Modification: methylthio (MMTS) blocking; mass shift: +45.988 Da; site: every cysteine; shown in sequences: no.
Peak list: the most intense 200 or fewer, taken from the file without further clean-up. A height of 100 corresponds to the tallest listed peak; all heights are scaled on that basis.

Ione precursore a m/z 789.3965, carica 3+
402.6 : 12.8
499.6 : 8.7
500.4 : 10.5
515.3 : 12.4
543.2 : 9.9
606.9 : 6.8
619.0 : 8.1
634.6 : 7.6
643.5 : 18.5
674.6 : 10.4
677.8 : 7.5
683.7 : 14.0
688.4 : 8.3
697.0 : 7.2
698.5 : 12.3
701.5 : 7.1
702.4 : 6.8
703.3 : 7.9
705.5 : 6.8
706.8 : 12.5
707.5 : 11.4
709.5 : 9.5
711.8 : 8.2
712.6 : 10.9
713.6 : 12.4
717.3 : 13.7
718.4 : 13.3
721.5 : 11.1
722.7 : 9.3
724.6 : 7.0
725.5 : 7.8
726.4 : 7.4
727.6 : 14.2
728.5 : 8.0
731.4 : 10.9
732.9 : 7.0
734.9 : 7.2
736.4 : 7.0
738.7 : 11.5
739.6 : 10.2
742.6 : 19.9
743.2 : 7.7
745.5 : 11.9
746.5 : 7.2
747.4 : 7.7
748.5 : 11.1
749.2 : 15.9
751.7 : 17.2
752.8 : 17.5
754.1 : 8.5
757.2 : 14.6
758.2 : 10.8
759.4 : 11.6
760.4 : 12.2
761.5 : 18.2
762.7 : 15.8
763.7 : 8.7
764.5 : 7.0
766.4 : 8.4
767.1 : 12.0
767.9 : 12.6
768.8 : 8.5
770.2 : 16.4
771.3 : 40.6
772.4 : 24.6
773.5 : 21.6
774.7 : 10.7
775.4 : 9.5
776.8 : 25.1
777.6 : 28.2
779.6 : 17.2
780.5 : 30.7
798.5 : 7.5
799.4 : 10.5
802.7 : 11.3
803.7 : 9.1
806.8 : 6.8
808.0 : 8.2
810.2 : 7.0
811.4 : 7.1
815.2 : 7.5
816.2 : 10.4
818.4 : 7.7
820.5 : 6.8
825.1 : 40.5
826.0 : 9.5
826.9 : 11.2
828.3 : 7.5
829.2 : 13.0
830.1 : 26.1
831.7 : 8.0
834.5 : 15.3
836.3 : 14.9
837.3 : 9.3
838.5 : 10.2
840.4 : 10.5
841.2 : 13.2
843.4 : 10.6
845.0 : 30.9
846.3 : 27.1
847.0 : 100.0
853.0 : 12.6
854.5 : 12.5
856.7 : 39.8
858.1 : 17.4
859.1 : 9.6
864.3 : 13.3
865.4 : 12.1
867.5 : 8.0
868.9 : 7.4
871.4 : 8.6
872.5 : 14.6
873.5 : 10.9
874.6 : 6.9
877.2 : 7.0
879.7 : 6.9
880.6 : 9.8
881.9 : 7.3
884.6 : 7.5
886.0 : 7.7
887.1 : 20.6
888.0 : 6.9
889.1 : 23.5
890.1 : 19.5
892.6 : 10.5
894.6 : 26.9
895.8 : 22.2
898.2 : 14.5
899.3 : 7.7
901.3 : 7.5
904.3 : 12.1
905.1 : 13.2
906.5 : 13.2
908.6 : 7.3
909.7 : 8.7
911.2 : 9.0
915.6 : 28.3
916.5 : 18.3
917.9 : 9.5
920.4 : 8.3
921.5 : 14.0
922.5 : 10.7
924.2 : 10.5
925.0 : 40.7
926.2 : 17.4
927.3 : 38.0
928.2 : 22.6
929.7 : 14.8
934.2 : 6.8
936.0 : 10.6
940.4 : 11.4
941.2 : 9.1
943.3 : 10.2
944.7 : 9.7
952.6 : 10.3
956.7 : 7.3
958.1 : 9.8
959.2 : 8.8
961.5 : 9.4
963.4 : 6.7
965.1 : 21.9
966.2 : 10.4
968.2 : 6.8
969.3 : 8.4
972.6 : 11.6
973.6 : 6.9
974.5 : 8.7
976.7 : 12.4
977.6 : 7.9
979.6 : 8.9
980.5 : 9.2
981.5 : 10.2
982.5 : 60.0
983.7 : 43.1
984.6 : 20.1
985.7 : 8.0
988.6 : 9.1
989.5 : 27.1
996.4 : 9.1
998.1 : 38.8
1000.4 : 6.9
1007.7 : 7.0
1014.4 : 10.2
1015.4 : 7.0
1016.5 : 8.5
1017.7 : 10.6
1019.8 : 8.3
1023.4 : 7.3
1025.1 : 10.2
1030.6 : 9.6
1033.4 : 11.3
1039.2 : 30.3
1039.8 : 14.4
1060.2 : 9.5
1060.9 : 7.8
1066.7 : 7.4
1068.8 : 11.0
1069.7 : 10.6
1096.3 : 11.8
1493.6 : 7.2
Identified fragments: 982.5 (b19++); 771.3 (y6); 825.1 (y15++); 998.1 (y18++); 1039.2 (b20++); 772.4 (y6 13C); 889.1 (y16++); 643.5 (y5); 751.7 (y14++); 872.5 (y7); 921.5 (b9); 717.3 (b7); 864.3 (b8); 515.3 (y4); 1096.3 (b21++); 1014.4 (y9); 711.8 (b14++); 619.0 (b12++); 747.4 (b15++); 1493.6 (b15); 1015.4 (y9 13C)
Proposed peptide: EVAAFAQFGSDLDAATQQLLNR selected as M+1 [0.90]
Mods: none; Formula: C103H161N29O35; Theoretical neutral mass: 2364.1710 Da; Bonds covered: 15 of 21; Organism: Bemisia tabaci; Observed mass: 2365.168 Da (M+1 peak); Order not shown by the fragments: E1-A4, F5-A6, S10-L12

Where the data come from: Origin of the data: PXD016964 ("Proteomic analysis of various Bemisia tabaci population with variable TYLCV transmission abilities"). In terms of species, the sample is from Bemisia tabaci. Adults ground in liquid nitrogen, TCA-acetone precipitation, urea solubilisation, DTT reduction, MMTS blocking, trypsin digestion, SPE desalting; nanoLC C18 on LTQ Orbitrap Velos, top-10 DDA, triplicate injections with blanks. Sample details: material: whole adult insects; medium: cotton seedlings. Proteins were subjected to digestion with trypsin. The instrument in this experiment was LTQ Orbitrap Velos. Fragment tolerance: 0.5 m/z.